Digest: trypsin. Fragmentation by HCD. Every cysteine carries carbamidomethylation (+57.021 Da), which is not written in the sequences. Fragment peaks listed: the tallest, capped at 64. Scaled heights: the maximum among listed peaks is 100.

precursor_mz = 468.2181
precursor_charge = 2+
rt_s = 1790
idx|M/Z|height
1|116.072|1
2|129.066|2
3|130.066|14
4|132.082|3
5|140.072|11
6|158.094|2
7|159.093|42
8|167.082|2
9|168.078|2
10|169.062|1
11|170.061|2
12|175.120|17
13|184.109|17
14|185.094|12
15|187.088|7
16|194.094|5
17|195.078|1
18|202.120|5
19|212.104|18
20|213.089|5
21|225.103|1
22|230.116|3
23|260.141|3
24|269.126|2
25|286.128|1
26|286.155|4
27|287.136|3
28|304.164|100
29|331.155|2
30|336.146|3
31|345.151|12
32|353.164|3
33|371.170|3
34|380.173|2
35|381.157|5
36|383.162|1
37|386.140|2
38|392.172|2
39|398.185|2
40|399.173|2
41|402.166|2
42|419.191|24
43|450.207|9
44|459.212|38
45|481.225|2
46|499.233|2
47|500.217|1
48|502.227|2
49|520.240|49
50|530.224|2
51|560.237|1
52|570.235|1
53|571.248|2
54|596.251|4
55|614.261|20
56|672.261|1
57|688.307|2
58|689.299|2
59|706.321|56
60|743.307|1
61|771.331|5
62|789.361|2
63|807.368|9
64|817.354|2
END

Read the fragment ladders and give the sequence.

A precursor at m/z 468.2181 with charge 2+ means a neutral mass of 934.422 Da.

y-ion series, C-terminus onward, starting at 19.018 (water plus a proton):
y1 175.120: +156.102 = R
y2 304.164: +129.044 = E
y3 419.191: +115.027 = D
y4 520.240: +101.049 = T
y5 706.321: +186.081 = W
y6 807.368: +101.047 = T
MH+ - last y ion: 128.06 = Q

Result: QTWTDER, 934.414 Da (calculated).

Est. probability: 0.99
Peak identities:
y1-NH3: 158.094
immonium W: 159.093
y1: 175.120
a2: 202.120
b2-H2O: 212.104
b2-NH3: 213.089
b2: 230.116
y2-H2O: 286.155
y2-NH3: 287.136
y2: 304.164
y5-NH3^2: 345.151
b3-H2O: 398.185
b3-NH3: 399.173
y3-NH3: 402.166
y3: 419.191
prec-H2O^2: 459.212
b4-H2O: 499.233
b4-NH3: 500.217
y4-H2O: 502.227
y4: 520.240
b5-H2O: 614.261
y5-H2O: 688.307
y5-NH3: 689.299
y5: 706.321
b6-H2O: 743.307
y6-H2O: 789.361
y6: 807.368